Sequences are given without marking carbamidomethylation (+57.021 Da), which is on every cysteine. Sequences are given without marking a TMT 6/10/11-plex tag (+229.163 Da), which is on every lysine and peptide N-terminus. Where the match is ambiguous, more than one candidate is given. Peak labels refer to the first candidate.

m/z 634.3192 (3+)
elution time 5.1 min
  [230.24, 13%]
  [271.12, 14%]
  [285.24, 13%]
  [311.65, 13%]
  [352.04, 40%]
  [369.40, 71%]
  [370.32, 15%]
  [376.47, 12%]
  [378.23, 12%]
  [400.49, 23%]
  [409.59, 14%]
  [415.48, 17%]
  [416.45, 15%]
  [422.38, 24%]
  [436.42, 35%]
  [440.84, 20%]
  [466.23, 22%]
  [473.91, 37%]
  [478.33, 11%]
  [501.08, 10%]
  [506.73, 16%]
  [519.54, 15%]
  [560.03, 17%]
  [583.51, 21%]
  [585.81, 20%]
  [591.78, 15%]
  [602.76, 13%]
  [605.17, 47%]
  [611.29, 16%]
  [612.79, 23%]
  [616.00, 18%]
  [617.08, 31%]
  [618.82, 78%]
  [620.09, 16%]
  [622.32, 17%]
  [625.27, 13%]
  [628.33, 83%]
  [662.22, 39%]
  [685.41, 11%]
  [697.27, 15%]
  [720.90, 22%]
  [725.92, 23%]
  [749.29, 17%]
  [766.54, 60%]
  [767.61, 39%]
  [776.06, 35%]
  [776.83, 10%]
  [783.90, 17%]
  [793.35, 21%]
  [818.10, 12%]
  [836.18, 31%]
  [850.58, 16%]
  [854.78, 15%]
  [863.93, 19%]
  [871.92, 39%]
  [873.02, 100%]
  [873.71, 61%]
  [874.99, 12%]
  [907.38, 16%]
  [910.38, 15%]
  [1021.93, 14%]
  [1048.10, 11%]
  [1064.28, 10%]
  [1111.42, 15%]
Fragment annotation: 622.32 (y5), 311.65 (y5^2+), 793.35 (y7 +GN), 440.84 (y8^2+ +S), 720.90 (y16^2+), 605.17 (b5), 662.22 (b6 +G), 836.18 (b8 +SS), 907.38 (b9 +A), 583.51 (b13^2+), 766.54 (b16^2+ +NPR), 863.93 (b18^2+ +PP), 473.91 (b10-18^2+), 854.78 (b18-18^2+), 749.29 (b7 or y17^2+), 628.33 (parent-18^3+)
Potential peptides:
1) SSGGSGSSAGGSGNPRPPR - 0.99
Modifications: only the fixed ones
Monoisotopic mass: 1899.9350 Da
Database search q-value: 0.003
Taxon: Mus musculus
Peptide ends: one end was not made by the enzyme

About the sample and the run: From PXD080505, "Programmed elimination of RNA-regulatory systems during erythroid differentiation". Organisms in this study: Homo sapiens and Mus musculus. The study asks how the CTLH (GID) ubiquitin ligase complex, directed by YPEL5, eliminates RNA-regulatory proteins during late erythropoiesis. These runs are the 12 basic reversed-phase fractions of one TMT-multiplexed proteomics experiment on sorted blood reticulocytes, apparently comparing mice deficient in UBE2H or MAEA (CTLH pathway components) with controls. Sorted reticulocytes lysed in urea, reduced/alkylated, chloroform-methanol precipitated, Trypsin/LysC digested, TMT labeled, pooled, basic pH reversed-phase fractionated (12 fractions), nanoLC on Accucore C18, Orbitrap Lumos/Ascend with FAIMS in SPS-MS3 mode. Sample details: material: sorted blood reticulocytes; method: TMT multiplexed, SPS-MS3 with FAIMS; fraction: BPRP fraction 07. Digestion of the proteins employed trypsin. MS/MS fragmentation: CID. Fragment tolerance: 0.5 m/z.